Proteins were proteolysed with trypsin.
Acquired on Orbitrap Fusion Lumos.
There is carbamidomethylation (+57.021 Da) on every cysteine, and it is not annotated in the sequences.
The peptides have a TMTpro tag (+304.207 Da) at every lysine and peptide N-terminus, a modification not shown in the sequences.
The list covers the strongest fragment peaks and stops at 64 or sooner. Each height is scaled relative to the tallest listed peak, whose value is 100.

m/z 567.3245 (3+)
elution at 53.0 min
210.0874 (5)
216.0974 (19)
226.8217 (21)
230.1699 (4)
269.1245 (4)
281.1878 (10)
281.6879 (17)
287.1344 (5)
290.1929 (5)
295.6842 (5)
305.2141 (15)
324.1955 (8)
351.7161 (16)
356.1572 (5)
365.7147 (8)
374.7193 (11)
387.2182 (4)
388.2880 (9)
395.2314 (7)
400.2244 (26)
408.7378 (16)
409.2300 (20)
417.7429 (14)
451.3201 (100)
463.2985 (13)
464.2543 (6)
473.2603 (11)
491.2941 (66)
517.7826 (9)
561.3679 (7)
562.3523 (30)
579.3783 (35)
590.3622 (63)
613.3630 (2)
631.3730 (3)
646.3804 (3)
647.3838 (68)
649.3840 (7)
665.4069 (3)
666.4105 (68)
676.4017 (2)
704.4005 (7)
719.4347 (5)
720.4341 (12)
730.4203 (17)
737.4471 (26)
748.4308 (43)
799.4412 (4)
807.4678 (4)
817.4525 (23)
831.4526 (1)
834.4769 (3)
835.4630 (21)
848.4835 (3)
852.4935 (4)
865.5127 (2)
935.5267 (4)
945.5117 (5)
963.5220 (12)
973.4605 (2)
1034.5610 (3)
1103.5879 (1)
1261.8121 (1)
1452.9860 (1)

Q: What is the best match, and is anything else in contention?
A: WVGTSQASQK
Reliability: 99%

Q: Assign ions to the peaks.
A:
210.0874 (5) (none)
216.0974 (19) (internal-SQ)
226.8217 (21) (none)
230.1699 (4) (none)
269.1245 (4) (internal-SQA-18)
281.1878 (10) (none)
281.6879 (17) (none)
287.1344 (5) (internal-SQA)
290.1929 (5) (y2^2+)
295.6842 (5) (none)
305.2141 (15) (whole tag)
324.1955 (8) (none)
351.7161 (16) (none)
356.1572 (5) (none)
365.7147 (8) (none)
374.7193 (11) (none)
387.2182 (4) (none)
388.2880 (9) (none)
395.2314 (7) (none)
400.2244 (26) (none)
408.7378 (16) (none)
409.2300 (20) (none)
417.7429 (14) (none)
451.3201 (100) (y1)
463.2985 (13) (a1)
464.2543 (6) (none)
473.2603 (11) (none)
491.2941 (66) (b1)
517.7826 (9) (none)
561.3679 (7) (y2-18)
562.3523 (30) (y2-17)
579.3783 (35) (y2)
590.3622 (63) (b2)
613.3630 (2) (none)
631.3730 (3) (none)
646.3804 (3) (none)
647.3838 (68) (b3)
649.3840 (7) (y3-17)
665.4069 (3) (none)
666.4105 (68) (y3)
676.4017 (2) (none)
704.4005 (7) (none)
719.4347 (5) (y4-18)
720.4341 (12) (a4)
730.4203 (17) (b4-18)
737.4471 (26) (y4)
748.4308 (43) (b4)
799.4412 (4) (none)
807.4678 (4) (a5)
817.4525 (23) (b5-18)
831.4526 (1) (none)
834.4769 (3) (none)
835.4630 (21) (b5)
848.4835 (3) (y5-17)
852.4935 (4) (none)
865.5127 (2) (y5)
935.5267 (4) (a6)
945.5117 (5) (b6-18)
963.5220 (12) (b6)
973.4605 (2) (none)
1034.5610 (3) (b7)
1103.5879 (1) (b8-18)
1261.8121 (1) (none)
1452.9860 (1) (none)